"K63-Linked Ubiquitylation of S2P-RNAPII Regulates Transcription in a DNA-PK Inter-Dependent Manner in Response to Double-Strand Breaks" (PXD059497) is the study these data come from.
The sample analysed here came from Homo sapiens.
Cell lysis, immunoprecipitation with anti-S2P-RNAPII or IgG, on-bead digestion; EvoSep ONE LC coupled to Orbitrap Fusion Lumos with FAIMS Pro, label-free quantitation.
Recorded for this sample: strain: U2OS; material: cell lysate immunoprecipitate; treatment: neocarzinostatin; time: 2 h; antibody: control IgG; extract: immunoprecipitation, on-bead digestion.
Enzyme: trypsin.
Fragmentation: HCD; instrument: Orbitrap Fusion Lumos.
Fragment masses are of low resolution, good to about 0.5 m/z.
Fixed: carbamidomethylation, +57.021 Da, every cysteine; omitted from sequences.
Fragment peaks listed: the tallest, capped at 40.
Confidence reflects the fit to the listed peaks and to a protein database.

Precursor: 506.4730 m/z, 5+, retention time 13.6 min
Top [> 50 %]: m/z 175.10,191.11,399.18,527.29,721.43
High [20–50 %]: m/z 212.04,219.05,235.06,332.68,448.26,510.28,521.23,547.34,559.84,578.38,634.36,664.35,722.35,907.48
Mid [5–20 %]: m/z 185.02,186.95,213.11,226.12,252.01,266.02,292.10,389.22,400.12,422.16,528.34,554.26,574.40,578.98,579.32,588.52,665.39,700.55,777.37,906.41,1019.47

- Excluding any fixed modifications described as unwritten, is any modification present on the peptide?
  No modification to report.

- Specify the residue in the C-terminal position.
  R (arginine).

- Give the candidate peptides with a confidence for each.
  FAPNHTKELEDKVIELHKSHR
Probability: 99%

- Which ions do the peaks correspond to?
  175.10 y1, 191.11 a2, 219.05 b2, 332.68 y5 2+, 389.22 y6 2+, 399.18 y3, 400.12 y3 isotope, 510.28 y4-NH3 or y8 2+, 527.29 y4, 528.34 y4 isotope, 559.84 y9 2+, 578.38 y14 3+, 664.35 y5, 665.39 y5 isotope, 700.55 y17 3+, 777.37 y6, 906.41 y7, 907.48 b8-H2O, 1019.47 y8

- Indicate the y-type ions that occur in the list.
  y1, y3, y4, y5, y6, y7, y8, y9, y14 and y17.

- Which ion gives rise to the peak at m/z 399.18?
  The peak at m/z 399.18 is y3: the last 3 residues (SHR), charge 1+.

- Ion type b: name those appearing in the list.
  b2.

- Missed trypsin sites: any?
  3, located after K7, K12 and K18.